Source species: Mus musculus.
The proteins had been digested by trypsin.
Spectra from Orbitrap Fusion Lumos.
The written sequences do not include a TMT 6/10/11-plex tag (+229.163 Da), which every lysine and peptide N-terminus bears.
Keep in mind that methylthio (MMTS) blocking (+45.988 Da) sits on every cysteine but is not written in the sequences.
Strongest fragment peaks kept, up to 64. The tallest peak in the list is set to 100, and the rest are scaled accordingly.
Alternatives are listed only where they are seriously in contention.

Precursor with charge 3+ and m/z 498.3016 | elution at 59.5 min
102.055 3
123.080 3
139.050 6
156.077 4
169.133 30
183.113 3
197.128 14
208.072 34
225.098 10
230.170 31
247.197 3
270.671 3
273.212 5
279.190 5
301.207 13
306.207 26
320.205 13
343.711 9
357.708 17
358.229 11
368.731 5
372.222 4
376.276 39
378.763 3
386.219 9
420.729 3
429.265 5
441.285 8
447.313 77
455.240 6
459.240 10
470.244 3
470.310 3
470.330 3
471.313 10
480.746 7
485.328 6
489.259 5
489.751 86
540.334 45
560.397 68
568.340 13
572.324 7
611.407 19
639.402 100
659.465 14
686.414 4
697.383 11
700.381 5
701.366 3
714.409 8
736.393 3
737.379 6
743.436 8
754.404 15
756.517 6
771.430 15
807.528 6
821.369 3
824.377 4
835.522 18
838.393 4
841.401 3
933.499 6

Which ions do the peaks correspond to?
{"int(VP-CO)": 169.13, "int(VP)": 197.13, "whole tag": 230.17, "b1": 358.23, "y1": 376.28, "y5++": 378.76, "y2": 447.31, "b2": 471.31, "b3-H3PO4": 540.33, "y3": 560.40, "y8++": 568.34, "b4-H3PO4": 639.40, "y4": 659.47, "b4": 737.38, "y5": 756.52, "b6-H3PO4": 835.52, "b6": 933.50}

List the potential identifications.
QLS[Phospho]VPVIAK
Confidence: almost certain
Lower-ranked matches: none

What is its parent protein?
Titin (Ttn, A2ASS6), residues 23923 to 23931.

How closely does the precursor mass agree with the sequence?
The calculated value is m/z 498.3017, and the resulting error is -0.1 ppm.

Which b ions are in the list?
b1, b2, b4 and b6.